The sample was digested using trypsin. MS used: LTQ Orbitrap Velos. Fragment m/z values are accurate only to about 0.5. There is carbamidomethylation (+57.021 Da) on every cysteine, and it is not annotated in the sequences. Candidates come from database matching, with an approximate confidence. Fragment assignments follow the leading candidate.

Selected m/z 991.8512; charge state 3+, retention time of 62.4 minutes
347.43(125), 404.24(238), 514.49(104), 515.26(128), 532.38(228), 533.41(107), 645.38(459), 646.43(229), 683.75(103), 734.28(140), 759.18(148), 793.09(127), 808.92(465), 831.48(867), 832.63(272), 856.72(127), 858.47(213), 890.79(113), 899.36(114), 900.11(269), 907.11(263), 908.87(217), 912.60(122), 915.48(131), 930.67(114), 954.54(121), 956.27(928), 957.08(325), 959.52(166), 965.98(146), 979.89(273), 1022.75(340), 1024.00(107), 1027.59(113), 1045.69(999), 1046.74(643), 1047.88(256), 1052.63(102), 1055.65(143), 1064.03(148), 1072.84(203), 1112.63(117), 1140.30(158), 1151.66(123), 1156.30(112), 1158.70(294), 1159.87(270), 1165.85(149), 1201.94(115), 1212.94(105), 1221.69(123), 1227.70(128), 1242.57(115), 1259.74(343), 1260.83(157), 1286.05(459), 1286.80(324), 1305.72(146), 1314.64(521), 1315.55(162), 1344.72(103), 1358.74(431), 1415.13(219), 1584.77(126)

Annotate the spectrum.
404.24: y4 | 532.38: y5 | 645.38: y6 | 831.48: y7 | 930.67: y8 | 1045.69: y9 | 1158.70: y10 | 1259.74: y11 | 1358.74: y12 | 1151.66: y20^2+ | 759.18: b13^2+ | 908.87: b16^2+ | 1022.75: b18^2+ | 1221.69: b21^2+ | 1286.05: b22^2+ | 1314.64: b23^2+ | 515.26: y5-17 | 912.60: y8-18 | 1027.59: y9-18 | 1112.63: b10-18 | 956.27: b17-18^2+ | 1156.30: b20-18^2+ | 533.41: y5 isotope | 646.43: y6 isotope | 832.63: y7 isotope | 1046.74: y9 isotope | 1159.87: y10 isotope | 1260.83: y11 isotope

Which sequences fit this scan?
MLLADQGQSWKEEVVTIDVWLQGSLK - firm

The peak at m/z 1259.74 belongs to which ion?
What appears at m/z 1259.74 is y11, namely the last 11 residues (TIDVWLQGSLK), charge 1+.

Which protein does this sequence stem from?
Glutathione S-transferase P (Gstp1, P04906), residues 20 to 45 (shared; other genes: 1).

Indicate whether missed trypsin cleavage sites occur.
1 missed, following K11.

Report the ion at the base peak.
m/z 1045.69 corresponds to y9, i.e. the last 9 residues (DVWLQGSLK), charge 1+.